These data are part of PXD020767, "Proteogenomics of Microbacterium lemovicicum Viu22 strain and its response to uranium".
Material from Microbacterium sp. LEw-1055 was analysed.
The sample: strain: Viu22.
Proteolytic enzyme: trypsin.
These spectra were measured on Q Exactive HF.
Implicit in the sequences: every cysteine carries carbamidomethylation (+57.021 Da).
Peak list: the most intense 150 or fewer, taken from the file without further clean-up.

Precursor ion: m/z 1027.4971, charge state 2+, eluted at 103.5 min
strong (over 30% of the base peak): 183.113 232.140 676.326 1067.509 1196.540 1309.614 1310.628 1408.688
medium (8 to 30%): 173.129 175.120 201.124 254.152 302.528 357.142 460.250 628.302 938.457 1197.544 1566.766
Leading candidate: VTATDGTVLEEYVSEVEGR [0.99]
Modified residues: none
Elemental formula: C87H140N22O35
Monoisotopic mass: 2052.9851 Da
Error: -2.7 ppm
Share of listed intensity explained: 94%
Bonds covered: 11 of 18
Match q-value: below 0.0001
Measured neutral mass: 2052.980 Da
Annotated peaks: 173.13 = a2; 175.12 = y1; 183.11 = b2-H2O; 201.12 = b2; 232.14 = y2; 254.15 = b3-H2O; 460.25 = y4; 628.30 = b7-H2O; 676.33 = y6; 938.46 = y8; 1067.51 = y9; 1196.54 = y10; 1197.54 = y10 isotope; 1309.61 = y11; 1310.63 = y11 isotope; 1408.69 = y12; 1566.77 = y14